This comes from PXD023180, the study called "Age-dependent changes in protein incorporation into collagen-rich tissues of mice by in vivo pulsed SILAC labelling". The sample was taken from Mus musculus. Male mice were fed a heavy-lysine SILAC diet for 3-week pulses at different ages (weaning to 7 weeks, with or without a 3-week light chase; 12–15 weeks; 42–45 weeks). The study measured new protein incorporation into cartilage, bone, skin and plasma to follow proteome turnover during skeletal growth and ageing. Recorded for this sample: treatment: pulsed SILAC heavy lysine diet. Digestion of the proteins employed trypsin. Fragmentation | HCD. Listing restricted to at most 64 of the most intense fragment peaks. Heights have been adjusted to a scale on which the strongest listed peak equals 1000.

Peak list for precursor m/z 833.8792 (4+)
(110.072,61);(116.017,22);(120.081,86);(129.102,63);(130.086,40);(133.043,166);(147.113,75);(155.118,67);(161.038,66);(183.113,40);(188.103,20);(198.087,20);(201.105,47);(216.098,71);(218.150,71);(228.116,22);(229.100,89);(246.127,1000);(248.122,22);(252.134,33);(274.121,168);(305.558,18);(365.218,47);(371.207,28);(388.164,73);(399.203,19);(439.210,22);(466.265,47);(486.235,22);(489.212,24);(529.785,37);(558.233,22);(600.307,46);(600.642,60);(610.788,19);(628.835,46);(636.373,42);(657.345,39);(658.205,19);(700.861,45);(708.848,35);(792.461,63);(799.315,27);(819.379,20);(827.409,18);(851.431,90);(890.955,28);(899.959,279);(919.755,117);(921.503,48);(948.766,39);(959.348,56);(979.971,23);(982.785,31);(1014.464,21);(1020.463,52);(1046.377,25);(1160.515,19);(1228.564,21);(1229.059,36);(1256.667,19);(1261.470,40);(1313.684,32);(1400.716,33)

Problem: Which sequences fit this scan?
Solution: C(cam)INTSPGFHC(cam)EAC(cam)PPGFSGPTHEGVGLTFAK
Conf.: 99%

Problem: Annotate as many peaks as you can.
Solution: a2 (246.127) | y18^2 (899.959) | b2 (274.121) | a1 (133.043) | y26^3 (919.755) | y17^2 (851.431) | imm(F) (120.081) | y1 (147.113) | b3 (388.164) | y2 (218.150) | int NT (216.098) | y8 (792.461) | y1-H2O (129.102) | imm(H) (110.072) | y18^3 iso1 (600.642) | y29^3 (1020.463) | y9 (921.503) | y4 (466.265) | y3 (365.218) | y18^3 (600.307) | y12^2 (628.835) | y14^2 (700.861) | y6 (636.373) | y3^2 (183.113) | y1-NH3 (130.086) | y27^3 (948.766) | y13^2 (657.345) | y10^2 (529.785) | y23^2 iso1 (1229.059) | y14 (1400.716) | int PPG (252.134) | y13 (1313.684) | y18-H2O^2 (890.955) | b4 (489.212) | y19^2 (979.971) | b5-H2O (558.233) | int PGFH (439.210) | int PPGFS (486.235) | y23^2 (1228.564) | int NT-CO (188.103) | int NT-H2O (198.087) | y23^3 (819.379) | y12 (1256.667) | int PPGF (399.203)

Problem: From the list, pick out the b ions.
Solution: b2, b3 and b4.

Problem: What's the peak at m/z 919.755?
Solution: m/z 919.755 corresponds to y26^3, i.e. the last 26 residues (PGFHCEACPPGFSGPTHEGVGLTFAK), charge 3+.

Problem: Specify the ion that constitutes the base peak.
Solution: Ion a2 is the peak at m/z 246.127: the first 2 residues (CI), charge 1+, minus CO.

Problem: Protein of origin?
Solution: Cartilage oligomeric matrix protein (Comp, Q9R0G6), residues 140 to 170; number of other genes with the same peptide: 1.